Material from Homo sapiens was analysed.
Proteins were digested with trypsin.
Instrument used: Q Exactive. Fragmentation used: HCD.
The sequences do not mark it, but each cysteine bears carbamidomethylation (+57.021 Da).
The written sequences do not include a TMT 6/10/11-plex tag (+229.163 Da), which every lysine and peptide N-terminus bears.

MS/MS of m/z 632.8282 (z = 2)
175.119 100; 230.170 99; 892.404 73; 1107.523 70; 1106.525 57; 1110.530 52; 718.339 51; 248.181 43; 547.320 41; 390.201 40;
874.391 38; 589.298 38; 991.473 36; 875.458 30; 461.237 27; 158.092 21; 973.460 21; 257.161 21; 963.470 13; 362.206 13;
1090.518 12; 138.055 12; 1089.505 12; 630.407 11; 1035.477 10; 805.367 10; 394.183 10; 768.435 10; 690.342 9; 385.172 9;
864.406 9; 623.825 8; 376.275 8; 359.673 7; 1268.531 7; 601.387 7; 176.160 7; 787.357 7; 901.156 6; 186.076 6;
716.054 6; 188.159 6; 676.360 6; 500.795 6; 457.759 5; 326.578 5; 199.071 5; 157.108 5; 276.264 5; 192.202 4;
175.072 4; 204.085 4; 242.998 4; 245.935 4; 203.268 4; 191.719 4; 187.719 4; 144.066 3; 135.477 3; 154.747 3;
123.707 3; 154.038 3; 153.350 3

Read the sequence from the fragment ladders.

For the precursor at m/z 632.8282 in charge state 2+, the neutral mass is 1263.642 Da.

y series, read from the C-terminus, starting from water plus a proton (19.018):
y1 175.119: +156.101 = R
y? 547.320: +372.201 = an open gap
y? 676.360: +129.040 = E
y? 875.458: +199.098 = tentatively A + Q, order unknown
MH+ minus the last y ion: 389.19 = C(+57.02) with the terminal +229.16

Reading the b ions from the N-terminus, with a proton (1.007) as the start:
b1 390.201: +389.194 = C(+57.02) with the terminal +229.16
b2 461.237: +71.036 = A
b3 589.298: +128.061 = Q
b4 718.339: +129.041 = E
b5 805.367: +87.028 = S
b6 892.404: +87.037 = S
b7 991.473: +99.069 = V
Step from the final b ion to the whole peptide (MH+ - H2O): 255.17 = tentatively R + V, order unknown

Joining the ladders at b 991.473 and y 175.119: 99.06 = V

The peptide that matches is CAQESSVVR, with a calculated mass of 1263.644 Da.

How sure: 99%
Ion assignments: 157.11 y1-H2O; 158.09 y1-NH3; 175.07 internal SS; 175.12 y1; 230.17 whole tag; 257.16 y2-NH3; 362.21 a1; 390.20 b1; 461.24 b2; 547.32 y5; 589.30 b3; 623.83 prec-H2O++; 676.36 y6; 690.34 a4; 718.34 b4; 787.36 b5-H2O; 805.37 b5; 864.41 a6; 874.39 b6-H2O; 875.46 y8; 892.40 b6; 963.47 a7; 973.46 b7-H2O; 991.47 b7